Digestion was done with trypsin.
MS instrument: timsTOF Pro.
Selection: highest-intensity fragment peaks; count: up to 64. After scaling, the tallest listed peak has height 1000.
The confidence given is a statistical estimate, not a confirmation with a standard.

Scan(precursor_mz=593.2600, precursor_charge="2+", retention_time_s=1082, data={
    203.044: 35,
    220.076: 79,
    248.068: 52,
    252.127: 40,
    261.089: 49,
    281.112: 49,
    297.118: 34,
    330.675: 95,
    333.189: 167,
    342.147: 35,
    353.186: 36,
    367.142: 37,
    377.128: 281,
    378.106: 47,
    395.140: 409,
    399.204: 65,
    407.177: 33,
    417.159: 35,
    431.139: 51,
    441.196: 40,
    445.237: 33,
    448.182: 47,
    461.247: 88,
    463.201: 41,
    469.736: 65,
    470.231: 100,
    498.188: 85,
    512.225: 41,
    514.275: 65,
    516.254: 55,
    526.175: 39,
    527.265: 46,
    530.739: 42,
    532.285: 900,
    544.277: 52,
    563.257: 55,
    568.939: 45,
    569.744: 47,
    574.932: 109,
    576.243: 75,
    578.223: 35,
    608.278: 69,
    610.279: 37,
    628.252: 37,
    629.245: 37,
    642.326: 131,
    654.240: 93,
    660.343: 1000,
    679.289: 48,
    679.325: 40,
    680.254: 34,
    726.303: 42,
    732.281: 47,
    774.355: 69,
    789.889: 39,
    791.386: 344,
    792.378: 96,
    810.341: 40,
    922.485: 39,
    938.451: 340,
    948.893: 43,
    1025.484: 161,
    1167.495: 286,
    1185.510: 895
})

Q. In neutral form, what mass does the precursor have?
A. Computed: 1184.505 Da. Method: (m/z − 1.00728) × 2.

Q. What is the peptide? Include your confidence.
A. {"C[Carbamidomethyl]SFMQAQASR": "99%"}

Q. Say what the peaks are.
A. 220.076 (a2), 248.068 (b2), 330.675 (y6++), 333.189 (y3), 367.142 (a3), 377.128 (b3-H2O), 395.140 (b3), 407.177 (int(FMQ)), 461.247 (y4), 498.188 (a4), 514.275 (y5-H2O), 526.175 (b4), 532.285 (y5), 642.326 (y6-H2O), 654.240 (b5), 660.343 (y6), 774.355 (y7-NH3), 791.386 (y7), 938.451 (y8), 1025.484 (y9), 1185.510 (precursor)

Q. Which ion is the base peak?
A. The ion observed at m/z 660.343 is y6. It represents the last 6 residues (QAQASR), charge 1+.

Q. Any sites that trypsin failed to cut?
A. It has none.

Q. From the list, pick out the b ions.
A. b2, b3, b4 and b5.

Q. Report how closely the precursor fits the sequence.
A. Error -1.0 ppm vs. calculated m/z 593.2606.